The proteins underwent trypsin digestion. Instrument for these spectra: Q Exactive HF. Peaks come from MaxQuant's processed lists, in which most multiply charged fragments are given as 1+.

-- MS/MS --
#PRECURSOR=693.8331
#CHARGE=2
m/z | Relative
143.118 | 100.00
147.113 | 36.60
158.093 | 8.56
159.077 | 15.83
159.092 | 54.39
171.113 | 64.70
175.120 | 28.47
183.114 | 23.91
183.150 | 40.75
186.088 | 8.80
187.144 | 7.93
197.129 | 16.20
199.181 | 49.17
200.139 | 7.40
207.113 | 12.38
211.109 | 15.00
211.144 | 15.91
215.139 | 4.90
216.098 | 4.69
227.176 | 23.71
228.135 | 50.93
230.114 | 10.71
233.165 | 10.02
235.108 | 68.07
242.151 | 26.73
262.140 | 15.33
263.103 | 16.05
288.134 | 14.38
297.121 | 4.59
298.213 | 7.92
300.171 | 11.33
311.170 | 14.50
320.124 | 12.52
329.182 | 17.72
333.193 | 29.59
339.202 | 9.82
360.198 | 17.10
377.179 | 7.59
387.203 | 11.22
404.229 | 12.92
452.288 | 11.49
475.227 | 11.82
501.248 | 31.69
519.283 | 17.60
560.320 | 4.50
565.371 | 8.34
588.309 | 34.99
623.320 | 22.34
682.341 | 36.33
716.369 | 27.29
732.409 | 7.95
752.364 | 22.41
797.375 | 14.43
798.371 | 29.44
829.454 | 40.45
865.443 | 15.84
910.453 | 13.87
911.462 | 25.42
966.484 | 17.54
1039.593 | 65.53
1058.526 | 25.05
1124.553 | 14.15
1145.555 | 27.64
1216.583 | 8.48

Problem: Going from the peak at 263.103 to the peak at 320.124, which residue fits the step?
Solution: The gap comes to 57.021. The residue that fits is glycine (G), residue mass 57.021.

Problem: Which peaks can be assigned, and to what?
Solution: y1 175.120, y3 377.179, y5 623.320, y6 752.364, y7 865.443, y8 966.484, y10 1124.553, b2 263.103, b3 320.124, y1-17 158.093, y8-17(2+) 475.227, a2 235.108

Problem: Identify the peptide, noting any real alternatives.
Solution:
1. DFGTTLEFVSDR - 99%

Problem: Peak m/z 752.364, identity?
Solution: The identity of the m/z 752.364 peak is y6: the last 6 residues (EFVSDR), charge 1+.

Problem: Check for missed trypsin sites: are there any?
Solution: The peptide contains none.